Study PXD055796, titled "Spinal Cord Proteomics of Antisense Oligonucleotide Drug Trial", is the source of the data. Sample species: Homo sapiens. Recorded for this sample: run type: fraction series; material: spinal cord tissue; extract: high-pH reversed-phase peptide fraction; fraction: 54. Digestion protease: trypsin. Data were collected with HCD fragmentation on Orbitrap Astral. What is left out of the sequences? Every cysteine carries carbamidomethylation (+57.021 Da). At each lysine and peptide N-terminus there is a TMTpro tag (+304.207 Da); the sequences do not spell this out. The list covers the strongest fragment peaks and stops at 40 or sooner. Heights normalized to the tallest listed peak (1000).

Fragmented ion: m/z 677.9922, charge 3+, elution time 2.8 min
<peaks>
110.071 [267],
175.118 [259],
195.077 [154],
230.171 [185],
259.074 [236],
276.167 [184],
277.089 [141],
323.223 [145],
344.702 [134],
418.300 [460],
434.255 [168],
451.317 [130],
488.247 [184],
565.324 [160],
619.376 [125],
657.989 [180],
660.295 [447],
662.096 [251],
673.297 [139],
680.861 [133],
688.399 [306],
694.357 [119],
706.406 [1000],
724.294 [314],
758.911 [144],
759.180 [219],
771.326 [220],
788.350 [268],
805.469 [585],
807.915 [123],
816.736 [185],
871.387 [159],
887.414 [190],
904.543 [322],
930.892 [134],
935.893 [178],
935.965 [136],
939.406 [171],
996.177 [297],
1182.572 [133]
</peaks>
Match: ISGGSVVEM(ox)QGDEM(ox)TR
Assignment confidence: very high
Modifications: oxidation on M9 and oxidation on M14 | Calculated mass: 2030.9573 Da | Precursor mass error: -1.3 ppm | Explained intensity: 48% | Bond coverage: 8 of 15 | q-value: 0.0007 | Protein: Isocitrate dehydrogenase [NADP] cytoplasmic (IDH1, O75874) | Observed mass: 2030.955 Da
Annotated peaks: [(175.118, "y1"), (276.167, "y2"), (418.300, "b1"), (488.247, "y4-CH4SO"), (619.376, "b4"), (660.295, "y6-CH4SO"), (688.399, "b5-H2O"), (706.406, "b5"), (724.294, "y6"), (788.350, "y7-CH4SO"), (805.469, "b6"), (904.543, "b7")]